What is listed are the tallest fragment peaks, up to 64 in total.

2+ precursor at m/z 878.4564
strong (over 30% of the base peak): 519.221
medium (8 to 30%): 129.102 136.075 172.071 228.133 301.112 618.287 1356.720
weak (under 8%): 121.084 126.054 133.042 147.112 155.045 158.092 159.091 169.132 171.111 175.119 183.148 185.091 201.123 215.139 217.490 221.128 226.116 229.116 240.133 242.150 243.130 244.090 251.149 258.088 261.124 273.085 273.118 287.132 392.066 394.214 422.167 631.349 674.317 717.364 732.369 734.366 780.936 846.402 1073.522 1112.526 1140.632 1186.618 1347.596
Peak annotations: y1 147.112, y3 422.167, y4 519.221, y5 618.287, y6 717.364, y7 846.402, y9 1073.522, y10 1186.618, y12 1356.720, b2 172.071, b3 301.112, y1-18 129.102, b2-17 155.045, a3 273.118, internal GL 171.111, internal EV-28 201.123, internal LN 228.133, internal EV 229.116, internal NE 244.090, internal PC[Carbamidomethyl] 258.088, Imm-C(cam) 133.042
Top hit: GNEVGLLNLEVVPC[Carbamidomethyl]DK (fairly high)
Formula: C75H126N20O26S
Error: +6.2 ppm
Explained intensity: 66%
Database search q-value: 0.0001
Protein's organism: Mytilus edulis

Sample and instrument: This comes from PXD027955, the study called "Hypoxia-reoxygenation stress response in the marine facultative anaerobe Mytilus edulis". The sample was prepared from Mytilus edulis. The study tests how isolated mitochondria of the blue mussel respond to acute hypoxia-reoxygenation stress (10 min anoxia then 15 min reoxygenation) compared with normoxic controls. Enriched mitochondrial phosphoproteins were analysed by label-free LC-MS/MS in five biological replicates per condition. Sample conditions: material: digestive gland mitochondria; extract: phosphoprotein enrichment; treatment: hypoxia-reoxygenation (10 min anoxia, 15 min reoxygenation). The protease used was trypsin. MS instrument: Q Exactive.